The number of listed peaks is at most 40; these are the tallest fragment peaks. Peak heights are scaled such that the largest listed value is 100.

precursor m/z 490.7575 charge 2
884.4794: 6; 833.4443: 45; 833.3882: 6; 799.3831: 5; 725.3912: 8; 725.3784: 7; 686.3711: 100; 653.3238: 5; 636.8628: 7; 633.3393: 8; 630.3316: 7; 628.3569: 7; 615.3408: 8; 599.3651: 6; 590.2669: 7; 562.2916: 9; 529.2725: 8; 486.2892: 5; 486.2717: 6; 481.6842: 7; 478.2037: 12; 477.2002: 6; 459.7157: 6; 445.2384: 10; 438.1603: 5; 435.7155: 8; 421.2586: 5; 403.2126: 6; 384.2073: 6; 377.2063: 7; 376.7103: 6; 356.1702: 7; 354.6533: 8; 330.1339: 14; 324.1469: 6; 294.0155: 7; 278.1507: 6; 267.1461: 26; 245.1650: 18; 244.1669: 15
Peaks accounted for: y2 +PK (244.17), y4 +Q[Deamidated]L (486.29), y5 +E (615.34), y6 +A (686.37), y7 +F (833.44), a2 (267.15), int(AEQ[Deamidated]) (330.13), int(FAEQ[Deamidated]) (477.20)
Ranking: {"FFAEQ[Deamidated]LPK": 0.95}
Modifications: deamidation on Q5
Formula: C48H69N9O13
Calculated monoisotopic mass: 979.5015 Da
Mass error: -1.1 ppm
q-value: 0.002
Observed mass: 979.500 Da
Residues whose order the peaks leave open: Q5-L6, P7-K8

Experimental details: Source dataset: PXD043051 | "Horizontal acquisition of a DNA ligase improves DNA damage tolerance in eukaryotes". The material is from Adineta vaga. Proteins were proteolysed with trypsin. The data come from timsTOF Pro.